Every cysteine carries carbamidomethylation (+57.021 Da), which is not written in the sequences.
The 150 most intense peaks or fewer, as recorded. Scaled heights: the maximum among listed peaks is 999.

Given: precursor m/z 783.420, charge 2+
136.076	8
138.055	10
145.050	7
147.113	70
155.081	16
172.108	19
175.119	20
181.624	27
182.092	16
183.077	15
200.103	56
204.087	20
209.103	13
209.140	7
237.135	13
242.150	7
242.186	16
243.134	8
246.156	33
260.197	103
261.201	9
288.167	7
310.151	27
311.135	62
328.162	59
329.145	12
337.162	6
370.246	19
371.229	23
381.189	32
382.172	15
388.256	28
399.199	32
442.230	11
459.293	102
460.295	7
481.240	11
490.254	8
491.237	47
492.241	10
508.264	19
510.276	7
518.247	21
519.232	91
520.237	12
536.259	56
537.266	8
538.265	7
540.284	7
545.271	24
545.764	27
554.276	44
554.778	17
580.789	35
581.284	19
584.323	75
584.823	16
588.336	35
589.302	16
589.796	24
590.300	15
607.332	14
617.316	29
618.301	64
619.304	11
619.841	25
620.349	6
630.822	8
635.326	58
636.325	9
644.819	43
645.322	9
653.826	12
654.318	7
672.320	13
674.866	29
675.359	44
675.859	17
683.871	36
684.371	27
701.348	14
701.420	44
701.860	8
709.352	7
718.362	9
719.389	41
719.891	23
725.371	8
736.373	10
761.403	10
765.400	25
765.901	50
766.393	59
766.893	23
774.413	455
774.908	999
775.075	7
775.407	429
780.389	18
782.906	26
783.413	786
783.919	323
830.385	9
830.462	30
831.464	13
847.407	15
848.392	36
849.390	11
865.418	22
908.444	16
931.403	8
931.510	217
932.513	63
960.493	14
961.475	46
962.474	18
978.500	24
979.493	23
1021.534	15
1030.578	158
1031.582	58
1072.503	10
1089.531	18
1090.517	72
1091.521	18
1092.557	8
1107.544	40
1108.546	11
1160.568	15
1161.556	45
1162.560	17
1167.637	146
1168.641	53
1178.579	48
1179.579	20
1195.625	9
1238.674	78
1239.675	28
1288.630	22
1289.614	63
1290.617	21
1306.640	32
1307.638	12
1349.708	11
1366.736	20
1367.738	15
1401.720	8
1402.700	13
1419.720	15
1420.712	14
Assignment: QAQAHVTELEAQLK
Probability correct: 99%
Also possible: none close
PTMs: none | Explained intensity: 75% | Measured neutral mass: 1564.825 Da
Peak assignments: 147.11 is y1, 172.11 is a2, 182.09 is b2-H2O, 183.08 is b2-NH3, 200.10 is b2, 209.10 is int AH, 209.14 is int HV-CO, 237.14 is int HV, 242.15 is int QL, 242.19 is y2-H2O, 243.13 is int EL, 260.20 is y2, 261.20 is y2 M+1, 310.15 is b3-H2O, 311.14 is b3-NH3, 328.16 is b3, 329.15 is int EAQ, 337.16 is int QAH, 370.25 is y3-H2O, 371.23 is y3-NH3, 381.19 is b4-H2O, 382.17 is b4-NH3, 388.26 is y3, 399.20 is b4, 442.23 is int LEAQ, 459.29 is y4, 460.30 is y4 M+1, 481.24 is b9-NH3 2+, 508.26 is a5, 518.25 is b5-H2O, 519.23 is b5-NH3, 520.24 is b5-NH3 M+1, 536.26 is b5, 537.27 is b5 M+1, 545.27 is b10-H2O 2+, 545.76 is b10-NH3 2+, 554.28 is b10 2+, 554.78 is b10 2+ M+1, 580.79 is b11-H2O 2+, 581.28 is b11-NH3 2+, 584.32 is y10 2+, 584.82 is y10 2+ M+1, 588.34 is y5, 589.80 is b11 2+, 590.30 is b11 2+ M+1, 607.33 is a6, 617.32 is b6-H2O, 618.30 is b6-NH3, 619.30 is b6-NH3 M+1, 619.84 is y11 2+, 635.33 is b6, 636.33 is b6 M+1, 644.82 is b12-H2O 2+, 645.32 is b12-H2O 2+ M+1, 653.83 is b12 2+, 674.87 is y12-H2O 2+, 675.36 is y12-NH3 2+, 675.86 is y12-NH3 2+ M+1, 683.87 is y12 2+, 684.37 is y12 2+ M+1, 701.42 is y6, 718.36 is b7-H2O, 719.39 is y13 2+, 719.89 is y13 2+ M+1, 736.37 is b7, 774.41 is p-H2O 2+, 774.91 is p-NH3 2+, 775.41 is p-NH3 2+ M+1, 830.46 is y7, 831.46 is y7 M+1, 847.41 is b8-H2O, 848.39 is b8-NH3, 849.39 is b8-NH3 M+1, 865.42 is b8, 931.51 is y8, 932.51 is y8 M+1, 960.49 is b9-H2O, 961.48 is b9-NH3, 962.47 is b9-NH3 M+1, 978.50 is b9, 1030.58 is y9, 1031.58 is y9 M+1, 1089.53 is b10-H2O, 1090.52 is b10-NH3, 1091.52 is b10-NH3 M+1, 1107.54 is b10, 1108.55 is b10 M+1, 1160.57 is b11-H2O, 1161.56 is b11-NH3, 1162.56 is b11-NH3 M+1, 1167.64 is y10, 1168.64 is y10 M+1, 1178.58 is b11, 1179.58 is b11 M+1, 1238.67 is y11, 1239.68 is y11 M+1, 1288.63 is b12-H2O, 1289.61 is b12-NH3, 1290.62 is b12-NH3 M+1, 1306.64 is b12, 1307.64 is b12 M+1, 1349.71 is y12-NH3, 1366.74 is y12, 1367.74 is y12 M+1, 1401.72 is b13-H2O, 1402.70 is b13-NH3, 1419.72 is b13, 1420.71 is b13 M+1

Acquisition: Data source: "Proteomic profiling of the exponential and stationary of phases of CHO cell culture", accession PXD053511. The biological source of the sample is Cricetulus griseus. Protein digestion was performed with trypsin. Spectra were recorded on Orbitrap Eclipse using HCD fragmentation.